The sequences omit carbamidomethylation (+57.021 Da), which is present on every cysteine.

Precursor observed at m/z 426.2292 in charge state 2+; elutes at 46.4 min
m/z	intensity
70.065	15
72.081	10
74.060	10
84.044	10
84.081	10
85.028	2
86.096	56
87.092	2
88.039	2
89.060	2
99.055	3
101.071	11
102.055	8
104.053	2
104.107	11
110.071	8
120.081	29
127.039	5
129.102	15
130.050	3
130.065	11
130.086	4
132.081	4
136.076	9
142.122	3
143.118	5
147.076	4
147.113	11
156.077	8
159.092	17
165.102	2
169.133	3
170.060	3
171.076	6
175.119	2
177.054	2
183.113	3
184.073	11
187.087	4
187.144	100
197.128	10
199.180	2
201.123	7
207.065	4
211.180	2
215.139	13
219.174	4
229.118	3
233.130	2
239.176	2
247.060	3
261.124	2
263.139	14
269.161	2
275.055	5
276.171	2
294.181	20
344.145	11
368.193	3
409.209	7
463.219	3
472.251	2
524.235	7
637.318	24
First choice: TIIDDFK (0.99)
Mods: none
Chemical formula: C39H62N8O13
Precursor mass error: +0.2 ppm
Bond coverage: 5 of 6
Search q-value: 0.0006
Measured neutral mass: 850.444 Da
Order not shown by the fragments: T1-I2
What each peak is:
74.060: a1
84.081: Imm-K-NH3
86.096: Imm-L/I
88.039: Imm-D
120.081: Imm-F
129.102: y1-H2O
130.086: y1-NH3
147.113: y1
187.144: a2
197.128: b2-H2O
201.123: internal ID-CO
215.139: b2
229.118: internal ID
276.171: y2-H2O
294.181: y2
344.145: internal IDD
409.209: y3
524.235: y4
637.318: y5

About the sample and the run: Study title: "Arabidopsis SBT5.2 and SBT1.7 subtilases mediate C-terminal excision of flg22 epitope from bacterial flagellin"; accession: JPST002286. Conditions of this sample: organism: Arabidopsis thaliana; strain: Columbia; material: leaf apoplastic fluid; genotype: wild type; extract: Lys-C/trypsin digest. Enzyme: trypsin. Mass spectrometer Q Exactive, fragmentation HCD.